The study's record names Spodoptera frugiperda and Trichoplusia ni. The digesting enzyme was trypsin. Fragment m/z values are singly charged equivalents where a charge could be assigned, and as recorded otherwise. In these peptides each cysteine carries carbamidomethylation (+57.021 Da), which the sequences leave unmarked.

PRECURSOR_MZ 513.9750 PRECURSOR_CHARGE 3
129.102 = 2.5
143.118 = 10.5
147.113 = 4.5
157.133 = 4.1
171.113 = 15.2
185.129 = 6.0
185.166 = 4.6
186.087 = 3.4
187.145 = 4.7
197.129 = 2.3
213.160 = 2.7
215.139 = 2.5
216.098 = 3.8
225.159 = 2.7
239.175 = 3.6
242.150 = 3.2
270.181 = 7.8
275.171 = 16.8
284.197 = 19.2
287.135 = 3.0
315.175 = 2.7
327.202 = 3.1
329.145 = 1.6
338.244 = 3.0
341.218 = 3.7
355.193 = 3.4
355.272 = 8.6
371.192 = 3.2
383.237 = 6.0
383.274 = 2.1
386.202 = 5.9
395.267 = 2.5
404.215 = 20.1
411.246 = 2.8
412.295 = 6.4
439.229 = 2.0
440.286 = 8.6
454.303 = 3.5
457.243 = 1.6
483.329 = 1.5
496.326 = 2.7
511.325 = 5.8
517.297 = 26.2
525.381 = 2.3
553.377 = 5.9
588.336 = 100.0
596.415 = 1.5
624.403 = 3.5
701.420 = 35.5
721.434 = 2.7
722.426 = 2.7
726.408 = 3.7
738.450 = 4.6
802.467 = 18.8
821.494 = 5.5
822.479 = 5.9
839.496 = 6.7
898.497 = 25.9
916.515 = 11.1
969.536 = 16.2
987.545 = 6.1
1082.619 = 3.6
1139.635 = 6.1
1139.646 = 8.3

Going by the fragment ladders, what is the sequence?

The precursor appears at m/z 513.9750 with charge 3+; its neutral mass is 1538.903 Da.

y fragments, read from the C-terminus, starting with one water and one proton (19.018):
y1 147.113: +128.095 = K
y? 275.171: +128.058 = a gap (could be Q, or A + G, in either order)
y? 404.215: +129.044 = E
y? 517.297: +113.082 = L/I
y? 588.336: +71.039 = A
y? 701.420: +113.084 = L/I
y? 802.467: +101.047 = T
y? 916.515: +114.048 = N
y? 987.545: +71.030 = A
Last y ion to MH+: 552.37 = an unread stretch

b series (read from the N-terminus; start 1.007, a proton):
b2 171.113: +170.106 = a gap (could be A + V, or G + L/I, in either order)
b3 284.197: +113.084 = L/I
b? 440.286: +156.089 = a gap (could be R, or G + V, in either order)
b? 553.377: +113.091 = L/I
b? 624.403: +71.026 = A
b? 738.450: +114.047 = N
b? 839.496: +101.046 = T

Reading, N- to C-terminus: <170.106>L<156.089>LANTLALE<128.058>K (unresolved stretches are given as masses). Any L could be I.

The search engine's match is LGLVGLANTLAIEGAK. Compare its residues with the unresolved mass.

- LG: calculated 170.106, observed 170.106
- VG: calculated 156.090, observed 156.089
- GA: calculated 128.059, observed 128.058
The whole peptide comes to 1538.903 Da, against 1538.903 measured.

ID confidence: 0.99
Annotated peaks:
y1 147.113
y3 275.171
y4 404.215
y5 517.297
y6 588.336
y7 701.420
y8 802.467
y9 916.515
y10 987.545
b2 171.113
b3 284.197
b5 440.286
b6 553.377
b7 624.403
b8 738.450
b9 839.496
y1-H2O 129.102
y4-H2O 386.202
y9-H2O 898.497
y10-H2O 969.536
y11-H2O 1082.619
y12-H2O 1139.646
b9-H2O 821.494
b9-NH3 822.479
a2 143.118
a5 412.295
a7 596.415
internal-LA-CO 157.133
internal-LA 185.129
internal-LV-CO 185.166
internal-AN 186.087
internal-TL-CO 187.145
internal-TL-H2O 197.129
internal-LV 213.160
internal-TL 215.139
internal-NT 216.098
internal-GLA 242.150
internal-GLV 270.181
internal-ANT 287.135
internal-GLVG 327.202
internal-VGLA 341.218
internal-AIEG 371.192